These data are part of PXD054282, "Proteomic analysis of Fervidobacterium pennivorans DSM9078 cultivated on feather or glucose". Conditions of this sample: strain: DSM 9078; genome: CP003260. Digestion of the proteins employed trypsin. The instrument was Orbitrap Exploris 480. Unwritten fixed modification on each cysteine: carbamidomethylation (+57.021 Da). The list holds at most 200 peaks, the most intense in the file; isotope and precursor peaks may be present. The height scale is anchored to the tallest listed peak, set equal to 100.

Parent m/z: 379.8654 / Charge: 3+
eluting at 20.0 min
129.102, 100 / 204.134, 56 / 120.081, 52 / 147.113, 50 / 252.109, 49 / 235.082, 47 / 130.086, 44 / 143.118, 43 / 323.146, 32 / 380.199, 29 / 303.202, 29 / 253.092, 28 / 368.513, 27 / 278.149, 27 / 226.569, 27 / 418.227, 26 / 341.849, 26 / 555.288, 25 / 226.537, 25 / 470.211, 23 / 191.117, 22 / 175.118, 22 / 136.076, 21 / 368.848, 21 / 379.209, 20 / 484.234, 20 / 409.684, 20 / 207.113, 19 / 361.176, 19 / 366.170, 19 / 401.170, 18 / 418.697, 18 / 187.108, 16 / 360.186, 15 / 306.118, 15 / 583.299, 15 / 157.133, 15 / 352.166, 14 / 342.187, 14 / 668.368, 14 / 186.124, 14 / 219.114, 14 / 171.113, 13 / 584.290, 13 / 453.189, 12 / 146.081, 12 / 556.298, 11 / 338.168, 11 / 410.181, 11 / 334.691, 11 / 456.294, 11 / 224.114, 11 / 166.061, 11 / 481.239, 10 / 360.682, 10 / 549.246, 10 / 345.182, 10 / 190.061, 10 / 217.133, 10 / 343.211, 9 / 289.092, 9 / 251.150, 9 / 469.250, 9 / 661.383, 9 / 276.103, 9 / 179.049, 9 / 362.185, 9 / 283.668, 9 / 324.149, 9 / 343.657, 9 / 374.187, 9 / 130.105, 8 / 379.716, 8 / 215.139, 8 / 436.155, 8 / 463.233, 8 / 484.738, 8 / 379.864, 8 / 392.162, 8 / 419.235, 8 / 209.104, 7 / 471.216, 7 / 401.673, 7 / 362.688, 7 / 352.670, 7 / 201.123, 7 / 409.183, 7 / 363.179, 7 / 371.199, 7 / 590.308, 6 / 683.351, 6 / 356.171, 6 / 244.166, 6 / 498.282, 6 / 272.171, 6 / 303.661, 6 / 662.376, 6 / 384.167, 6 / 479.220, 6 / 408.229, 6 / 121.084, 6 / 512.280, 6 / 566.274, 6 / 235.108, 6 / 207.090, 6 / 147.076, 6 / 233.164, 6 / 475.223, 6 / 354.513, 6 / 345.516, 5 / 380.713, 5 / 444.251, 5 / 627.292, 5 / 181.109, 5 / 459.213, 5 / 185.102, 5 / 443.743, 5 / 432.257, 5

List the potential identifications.
NHAFLHDVGK - 99%

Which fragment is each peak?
{"120.081": "imm F", "121.084": "imm F isotope", "129.102": "y1-H2O", "130.086": "y1-NH3", "130.105": "y1-H2O isotope", "147.113": "y1", "181.109": "int. HA-CO", "186.124": "y2-H2O", "187.108": "y2-NH3", "191.117": "int. AF-CO", "204.134": "y2", "209.104": "int. HA", "219.114": "int. AF", "224.114": "a2", "235.082": "b2-NH3", "251.150": "int. LH", "252.109": "b2", "253.092": "int. HD", "278.149": "y5^2+", "303.202": "y3", "306.118": "b3-NH3", "323.146": "b3", "324.149": "b3 isotope", "334.691": "y6^2+", "341.849": "y9^3+", "342.187": "y9^3+ isotope", "352.166": "b6-NH3^2+", "352.670": "b6-NH3^2+ isotope", "356.171": "int. HAF", "360.682": "b6^2+", "374.187": "prec-NH3^3+", "379.864": "prec^3+", "408.229": "y7^2+", "409.183": "int. HDVG", "409.684": "b7-NH3^2+", "418.227": "y4", "443.743": "y8^2+", "453.189": "b4-NH3", "459.213": "b8-NH3^2+", "470.211": "b4", "471.216": "b4 isotope", "555.288": "y5", "566.274": "b5-NH3", "583.299": "b5", "668.368": "y6"}